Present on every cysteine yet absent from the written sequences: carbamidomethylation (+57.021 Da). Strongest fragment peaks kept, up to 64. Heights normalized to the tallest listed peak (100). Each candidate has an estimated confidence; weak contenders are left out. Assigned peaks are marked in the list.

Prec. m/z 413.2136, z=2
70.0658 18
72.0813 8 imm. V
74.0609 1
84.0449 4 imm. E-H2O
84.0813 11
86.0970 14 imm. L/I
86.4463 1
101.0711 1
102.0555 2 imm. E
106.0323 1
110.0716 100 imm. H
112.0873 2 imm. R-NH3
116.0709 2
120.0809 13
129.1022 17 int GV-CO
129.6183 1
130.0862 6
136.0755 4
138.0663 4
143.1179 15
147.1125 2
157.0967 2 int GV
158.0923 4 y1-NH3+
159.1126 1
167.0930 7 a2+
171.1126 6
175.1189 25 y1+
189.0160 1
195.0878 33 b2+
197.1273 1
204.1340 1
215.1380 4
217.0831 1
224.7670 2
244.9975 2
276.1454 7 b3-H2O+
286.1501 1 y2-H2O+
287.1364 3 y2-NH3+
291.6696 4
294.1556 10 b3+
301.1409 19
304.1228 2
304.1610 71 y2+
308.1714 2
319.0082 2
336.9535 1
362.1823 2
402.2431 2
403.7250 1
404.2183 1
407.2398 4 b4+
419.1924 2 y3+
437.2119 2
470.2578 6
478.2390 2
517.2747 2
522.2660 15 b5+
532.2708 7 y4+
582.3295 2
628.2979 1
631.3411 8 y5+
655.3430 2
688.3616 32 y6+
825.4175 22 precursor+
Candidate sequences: {"HGVLDER": 0.99}
Modifications: none; Calculated monoisotopic mass: 824.4141 Da; Matched intensity: 72%; Bond coverage: 6 of 6; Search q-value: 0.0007; Stretches of unproven order: none

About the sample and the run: The sample was prepared from Verticillium dahliae JR2. The sample: strain: JR2; material: mycelium; medium: simulated xylem medium; time: 2 days; extract: GFP pull-down eluate. The protease here was trypsin. Instrument for these spectra: Q Exactive HF. Fragment m/z values are singly charged equivalents where a charge could be assigned, and as recorded otherwise.